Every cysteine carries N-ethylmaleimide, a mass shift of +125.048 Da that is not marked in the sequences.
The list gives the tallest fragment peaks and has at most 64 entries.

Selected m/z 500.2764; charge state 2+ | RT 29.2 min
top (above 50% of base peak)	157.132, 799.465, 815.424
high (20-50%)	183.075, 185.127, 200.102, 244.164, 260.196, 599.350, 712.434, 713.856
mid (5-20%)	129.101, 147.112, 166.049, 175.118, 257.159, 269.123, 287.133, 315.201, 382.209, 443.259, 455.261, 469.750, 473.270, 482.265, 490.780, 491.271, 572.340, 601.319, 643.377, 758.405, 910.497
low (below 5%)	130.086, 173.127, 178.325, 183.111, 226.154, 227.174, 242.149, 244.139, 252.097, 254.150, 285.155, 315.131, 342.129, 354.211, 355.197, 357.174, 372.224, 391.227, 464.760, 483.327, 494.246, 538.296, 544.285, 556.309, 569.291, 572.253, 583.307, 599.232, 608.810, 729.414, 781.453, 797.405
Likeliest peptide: ALGDAVTQPK, near certain, 99%
Molecular formula: C43H74N12O15; Precursor mass error: -1.4 ppm; Intensity explained: 43%; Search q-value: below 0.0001; Measured neutral mass: 998.538 Da; Termini: one end was not made by the enzyme; Residues whose order the peaks leave open: none
Labelled peaks: [(147.112, "y1"), (244.164, "y2"), (372.224, "y3"), (473.270, "y4"), (572.340, "y5"), (643.377, "y6"), (758.405, "y7"), (815.424, "y8"), (464.760, "y9^2+"), (185.127, "b2"), (242.149, "b3"), (357.174, "b4"), (129.101, "y1-18"), (130.086, "y1-17"), (226.154, "y2-18"), (354.211, "y3-18"), (355.197, "y3-17"), (455.261, "y4-18"), (797.405, "y8-18"), (910.497, "y9-18"), (157.132, "a2"), (491.271, "prec-18^2+")]

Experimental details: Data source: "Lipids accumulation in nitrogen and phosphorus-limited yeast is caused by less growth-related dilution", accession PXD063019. The study covers Yarrowia lipolytica and Rhodotorula toruloides. The proteins were cleaved with trypsin. The data were collected using HCD fragmentation.